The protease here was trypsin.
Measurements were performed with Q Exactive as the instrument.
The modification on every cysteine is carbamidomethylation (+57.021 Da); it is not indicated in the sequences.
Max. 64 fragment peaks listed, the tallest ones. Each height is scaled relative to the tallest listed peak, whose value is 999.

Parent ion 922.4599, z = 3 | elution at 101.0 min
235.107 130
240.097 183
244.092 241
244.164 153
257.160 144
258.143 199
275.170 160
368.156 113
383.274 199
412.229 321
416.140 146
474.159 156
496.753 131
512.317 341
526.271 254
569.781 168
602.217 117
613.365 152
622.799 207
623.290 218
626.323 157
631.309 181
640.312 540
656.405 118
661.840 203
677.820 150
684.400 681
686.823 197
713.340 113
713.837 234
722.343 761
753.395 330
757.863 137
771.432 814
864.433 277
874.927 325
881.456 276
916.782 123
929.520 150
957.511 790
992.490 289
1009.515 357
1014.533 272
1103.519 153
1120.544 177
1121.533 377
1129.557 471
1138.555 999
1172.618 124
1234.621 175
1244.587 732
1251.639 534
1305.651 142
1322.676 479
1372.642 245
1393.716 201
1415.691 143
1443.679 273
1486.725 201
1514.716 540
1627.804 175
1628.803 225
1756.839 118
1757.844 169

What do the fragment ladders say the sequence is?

Precursor neutral mass is 2764.358 Da (m/z 922.4599, charge state 3+).

We read the y series from the C-terminus, starting from water plus a proton (19.018):
y2 275.170: +256.152 = perhaps K + Q (order unknown)
y3 412.229: +137.059 = H
y4 526.271: +114.042 = N
y5 640.312: +114.041 = N
y6 753.395: +113.083 = L/I
y7 881.456: +128.061 = Q
y8 1009.515: +128.059 = Q
y9 1138.555: +129.040 = E
y10 1251.639: +113.084 = L/I
y11 1322.676: +71.037 = A
y12 1393.716: +71.040 = A
Last y ion to MH+: 1371.65 = a gap (residues unknown)

b series, N-terminal residue first, counted from a proton (1.007):
b? 383.274: +382.267 = a gap (residues unknown)
b? 512.317: +129.043 = E
b? 613.365: +101.048 = T
b? 684.400: +71.035 = A
b? 771.432: +87.032 = S
b? 957.511: +186.079 = W
b? 1014.533: +57.022 = G
b? 1129.557: +115.024 = D
b? 1244.587: +115.030 = D
b? 1372.642: +128.055 = Q
b? 1443.679: +71.037 = A
b? 1514.716: +71.037 = A
b? 1627.804: +113.088 = L/I
b? 1756.839: +129.035 = E

Reading, N- to C-terminus: <382.267>ETASWGDDQAALEQQLNNH<256.152> (unresolved stretches are given as masses). Leu and Ile weigh the same, so both are written L.

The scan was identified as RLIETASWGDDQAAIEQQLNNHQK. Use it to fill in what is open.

The gap of 382.267 is RLI, calculated 382.269.
The gap of 256.152 is QK, calculated 256.154.
The whole peptide comes to 2764.353 Da, against 2764.358 measured.

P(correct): 99%
What each peak is:
275.170	y2 +QK
412.229	y3 +H
526.271	y4 +N
640.312	y5 +N
753.395	y6 +L
881.456	y7 +Q
1009.515	y8 +Q
1138.555	y9 +E
569.781	y9++
1251.639	y10 +I
626.323	y10++
1322.676	y11 +A
661.840	y11++
1393.716	y12 +A
383.274	b3 +RLI
512.317	b4 +E
613.365	b5 +T
684.400	b6 +A
771.432	b7 +S
957.511	b8 +W
1014.533	b9 +G
1129.557	b10 +D
1244.587	b11 +D
622.799	b11++
1372.642	b12 +Q
686.823	b12++
1443.679	b13 +A
722.343	b13++
1514.716	b14 +A
757.863	b14++
1627.804	b15 +I
1756.839	b16 +E
1120.544	b20++
257.160	y2-H2O
258.143	y2-NH3
623.290	y5-NH3
864.433	y7-NH3
992.490	y8-NH3
1121.533	y9-NH3
1234.621	y10-NH3
1305.651	y11-NH3
677.820	b12-H2O++
713.340	b13-H2O++
713.837	b13-NH3++
656.405	a6
929.520	a8
1415.691	a13
1486.725	a14
916.782	precursor-NH3+++
244.092	internal DQ
416.140	internal GDDQ
474.159	internal WGDD
1628.803	b15 isotope
1757.844	b16 isotope